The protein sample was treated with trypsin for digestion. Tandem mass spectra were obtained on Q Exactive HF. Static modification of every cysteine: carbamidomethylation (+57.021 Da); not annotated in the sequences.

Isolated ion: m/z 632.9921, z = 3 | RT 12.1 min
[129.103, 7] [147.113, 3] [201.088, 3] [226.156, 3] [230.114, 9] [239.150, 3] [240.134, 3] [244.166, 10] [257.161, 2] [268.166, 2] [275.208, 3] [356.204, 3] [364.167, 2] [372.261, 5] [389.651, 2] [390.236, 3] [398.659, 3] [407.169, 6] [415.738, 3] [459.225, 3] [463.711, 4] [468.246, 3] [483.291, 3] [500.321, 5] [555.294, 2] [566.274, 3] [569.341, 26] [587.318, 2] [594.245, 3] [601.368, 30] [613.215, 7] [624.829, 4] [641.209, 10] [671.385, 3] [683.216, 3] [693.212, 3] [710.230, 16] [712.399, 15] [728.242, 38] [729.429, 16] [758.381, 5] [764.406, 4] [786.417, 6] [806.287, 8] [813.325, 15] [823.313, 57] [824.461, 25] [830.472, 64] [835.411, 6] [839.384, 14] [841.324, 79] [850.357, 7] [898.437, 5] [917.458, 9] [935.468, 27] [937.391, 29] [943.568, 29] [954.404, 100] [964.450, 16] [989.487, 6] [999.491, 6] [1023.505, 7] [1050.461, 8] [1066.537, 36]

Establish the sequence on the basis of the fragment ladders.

The uncharged mass of the precursor at m/z 632.9921 (3+) is 1895.954 Da.

y series, reading in from the C-terminus, initial value water plus a proton (19.018):
y1 147.113: +128.095 = K
y2 244.166: +97.053 = P
y3 372.261: +128.095 = K
y4 500.321: +128.060 = Q
y5 601.368: +101.047 = T
y6 729.429: +128.061 = Q
y7 830.472: +101.043 = T
y8 943.568: +113.096 = L/I
What remains between the final y ion and the whole peptide (MH+)? 953.39 = a gap, left open

The b ions, taken from the N-terminus, build up from a proton (1.007):
b ion 641.209: +640.202 = a gap, left open
b ion 728.242: +87.033 = S
b ion 841.324: +113.082 = L/I
b ion 954.404: +113.080 = L/I

Partial sequence: <640.202>SLLLTQTQKPK. L stands for leucine or isoleucine, which have the same mass.

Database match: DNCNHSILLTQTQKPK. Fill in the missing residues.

640.202 = DNC[+57.0215]NH (calculated 640.202)
Whole peptide: calculated 1895.952 Da, measured 1895.954.

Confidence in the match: very high
Annotation: 129.103 -> y1-H2O, 147.113 -> y1, 226.156 -> y2-H2O, 230.114 -> internal-TQ, 244.166 -> y2, 257.161 -> internal-QK, 372.261 -> y3, 415.738 -> y7^2, 483.291 -> y4-NH3, 500.321 -> y4, 601.368 -> y5, 613.215 -> a5, 641.209 -> b5, 710.230 -> b6-H2O, 712.399 -> y6-NH3, 728.242 -> b6, 729.429 -> y6, 823.313 -> b7-H2O, 830.472 -> y7, 841.324 -> b7, 937.391 -> b8-NH3, 943.568 -> y8, 954.404 -> b8, 1050.461 -> b9-NH3